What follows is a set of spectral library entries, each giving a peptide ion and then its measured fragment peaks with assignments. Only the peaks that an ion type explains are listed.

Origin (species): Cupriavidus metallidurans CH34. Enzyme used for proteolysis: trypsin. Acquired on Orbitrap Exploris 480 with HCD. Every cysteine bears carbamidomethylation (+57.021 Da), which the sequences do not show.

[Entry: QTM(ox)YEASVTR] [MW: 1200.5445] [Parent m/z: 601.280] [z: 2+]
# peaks
136.076	0.57 "immonium Y",
175.118	0.37 "y1",
360.122	0.30 "b3-NH3",
533.306	0.92 "y5",
592.280	0.36 "parent-H2O++",
662.341	0.64 "y6",
825.407	1.00 "y7",
908.447	0.69 "y8-CH4SO",
972.437	0.31 "y8"
Confidence: secure, 99%